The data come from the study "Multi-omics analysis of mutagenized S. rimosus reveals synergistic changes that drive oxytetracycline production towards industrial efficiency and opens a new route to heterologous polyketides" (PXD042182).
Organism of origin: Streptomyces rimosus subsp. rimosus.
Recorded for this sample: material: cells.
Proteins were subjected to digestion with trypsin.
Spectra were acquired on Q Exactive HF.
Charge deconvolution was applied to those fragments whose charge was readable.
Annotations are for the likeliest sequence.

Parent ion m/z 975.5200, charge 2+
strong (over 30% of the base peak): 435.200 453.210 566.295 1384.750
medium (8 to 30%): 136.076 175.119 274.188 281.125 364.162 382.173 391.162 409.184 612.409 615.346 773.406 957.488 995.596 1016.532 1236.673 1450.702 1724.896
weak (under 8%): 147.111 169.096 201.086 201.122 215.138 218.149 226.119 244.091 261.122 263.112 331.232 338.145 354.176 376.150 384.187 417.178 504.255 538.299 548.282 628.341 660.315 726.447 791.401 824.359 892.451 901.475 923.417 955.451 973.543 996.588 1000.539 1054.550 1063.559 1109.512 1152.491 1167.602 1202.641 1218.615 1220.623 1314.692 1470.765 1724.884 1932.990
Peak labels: {"y1+ +K": 147.11, "y2+ +A": 218.15, "y3+ +L": 331.23, "y6+ +PAL": 612.41, "y7+ +N": 726.45, "y10+ +PTA": 995.60, "y13+ +PYE": 1384.75, "b2+ +(ac)-TH": 281.13, "b3+ +T": 382.17, "b4+ +A": 453.21, "b5+ +I": 566.30, "b8+ +PYE": 955.45, "y2-NH3+": 201.12, "b2-H2O+": 263.11, "b3-H2O+": 364.16, "b4-H2O+": 435.20, "b5-H2O+": 548.28, "a3+": 354.18, "a5+": 538.30, "int(PA)": 169.10, "int(PY)": 261.12, "int(PTAN)": 384.19, "imm Y": 136.08}
Top hit: (ac)-THTAIPYEPTANPALLAK (almost certain)
Calculated mass: 1949.0258 Da
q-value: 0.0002
Protein: Carboxyvinyl-carboxyphosphonate phosphorylmutase (bcpA1, A0ABY3YUX1)
Organism: Streptomyces rimosus
Precursor neutral mass: 1949.025 Da
Order not fixed by the main ion series: T1-H2, P6-E8, P9-A11, P13-L15